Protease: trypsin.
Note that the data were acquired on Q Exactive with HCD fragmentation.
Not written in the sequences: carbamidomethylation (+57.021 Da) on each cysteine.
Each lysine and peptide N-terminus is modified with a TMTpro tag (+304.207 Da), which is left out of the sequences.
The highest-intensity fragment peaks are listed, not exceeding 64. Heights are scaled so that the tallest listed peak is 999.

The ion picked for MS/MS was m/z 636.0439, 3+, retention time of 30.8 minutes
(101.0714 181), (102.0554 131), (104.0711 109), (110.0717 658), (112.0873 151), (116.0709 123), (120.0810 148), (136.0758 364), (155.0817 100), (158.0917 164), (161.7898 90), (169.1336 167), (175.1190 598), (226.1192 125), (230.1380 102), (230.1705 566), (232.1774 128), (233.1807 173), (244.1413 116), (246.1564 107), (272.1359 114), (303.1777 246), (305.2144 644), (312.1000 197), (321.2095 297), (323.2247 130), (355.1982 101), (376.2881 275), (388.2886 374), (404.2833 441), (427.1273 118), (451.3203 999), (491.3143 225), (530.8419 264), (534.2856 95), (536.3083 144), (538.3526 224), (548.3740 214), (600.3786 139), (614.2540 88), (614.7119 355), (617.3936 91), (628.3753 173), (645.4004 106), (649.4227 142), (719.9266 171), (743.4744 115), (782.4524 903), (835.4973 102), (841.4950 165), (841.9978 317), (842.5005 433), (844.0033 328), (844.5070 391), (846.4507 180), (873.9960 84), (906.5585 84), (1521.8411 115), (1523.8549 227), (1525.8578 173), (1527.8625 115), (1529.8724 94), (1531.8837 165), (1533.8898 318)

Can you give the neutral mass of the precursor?
Using (m/z − 1.00728) × 3, the mass is 1905.110 Da.

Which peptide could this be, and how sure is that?
VSHKPSGLVM[Oxidation]AR 0.99

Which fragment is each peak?
y8-CH4SO = 782.45, immonium H = 110.07, tag ion = 305.21, y1 = 175.12, b1 = 404.28, p-CH4SO+++ = 614.71, a1 = 376.29, b4++ = 530.84, y5++ = 303.18, b2 = 491.31, y8 = 846.45, b3 = 628.38, y1-NH3 = 158.09, immonium R-NH3 = 112.09, a3 = 600.38, y2 = 246.16, internal-PSGL = 355.20, internal-KPS = 617.39

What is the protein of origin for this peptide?
Dual specificity mitogen-activated protein kinase kinase 1 (MAP2K1, Q02750), residues 85 to 96.

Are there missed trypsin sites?
None were missed.

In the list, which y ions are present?
y1, y2, y5 and y8.

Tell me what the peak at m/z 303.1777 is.
For m/z 303.1777, the assignment is y5++: the last 5 residues (LVMAR), charge 2+.